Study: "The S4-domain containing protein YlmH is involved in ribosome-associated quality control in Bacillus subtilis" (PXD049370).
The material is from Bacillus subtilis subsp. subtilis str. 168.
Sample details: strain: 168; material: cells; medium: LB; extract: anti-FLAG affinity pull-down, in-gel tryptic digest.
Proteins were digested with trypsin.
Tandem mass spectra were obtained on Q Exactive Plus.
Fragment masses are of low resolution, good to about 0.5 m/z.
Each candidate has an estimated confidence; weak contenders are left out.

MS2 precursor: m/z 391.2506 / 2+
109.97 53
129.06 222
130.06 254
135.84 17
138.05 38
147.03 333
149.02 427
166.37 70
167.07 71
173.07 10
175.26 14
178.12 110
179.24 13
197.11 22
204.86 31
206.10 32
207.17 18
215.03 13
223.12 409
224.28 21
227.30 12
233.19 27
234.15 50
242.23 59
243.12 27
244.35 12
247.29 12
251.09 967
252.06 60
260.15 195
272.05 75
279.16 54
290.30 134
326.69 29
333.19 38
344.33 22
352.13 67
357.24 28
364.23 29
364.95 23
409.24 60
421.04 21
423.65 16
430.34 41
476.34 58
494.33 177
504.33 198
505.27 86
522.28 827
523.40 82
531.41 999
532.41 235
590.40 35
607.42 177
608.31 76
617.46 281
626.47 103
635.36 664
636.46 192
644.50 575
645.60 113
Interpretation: HLTGIIK - confident
PTMs: none
Formula: C36H64N10O9
Precursor mass error: +1.1 ppm
Source protein: Chemotaxis protein CheV (cheV, P37599)
Stretches of unproven order: none
Peak labels:
109.97 53 unassigned
129.06 222 y1-18
130.06 254 y1-17
135.84 17 unassigned
138.05 38 unassigned
147.03 333 y1
149.02 427 unassigned
166.37 70 unassigned
167.07 71 unassigned
173.07 10 unassigned
175.26 14 unassigned
178.12 110 unassigned
179.24 13 unassigned
197.11 22 unassigned
204.86 31 unassigned
206.10 32 unassigned
207.17 18 unassigned
215.03 13 unassigned
223.12 409 a2
224.28 21 unassigned
227.30 12 unassigned
233.19 27 b2-18
234.15 50 unassigned
242.23 59 y2-18
243.12 27 unassigned
244.35 12 unassigned
247.29 12 unassigned
251.09 967 b2
252.06 60 unassigned
260.15 195 y2
272.05 75 unassigned
279.16 54 unassigned
290.30 134 unassigned
326.69 29 unassigned
333.19 38 unassigned
344.33 22 unassigned
352.13 67 b3
357.24 28 unassigned
364.23 29 unassigned
364.95 23 unassigned
409.24 60 b4
421.04 21 unassigned
423.65 16 unassigned
430.34 41 y4
476.34 58 unassigned
494.33 177 a5
504.33 198 b5-18
505.27 86 b5-18 M+1
522.28 827 b5
523.40 82 b5 M+1
531.41 999 y5
532.41 235 y5 M+1
590.40 35 unassigned
607.42 177 unassigned
608.31 76 unassigned
617.46 281 unassigned
626.47 103 y6-18
635.36 664 b6
636.46 192 b6 M+1
644.50 575 y6
645.60 113 y6 M+1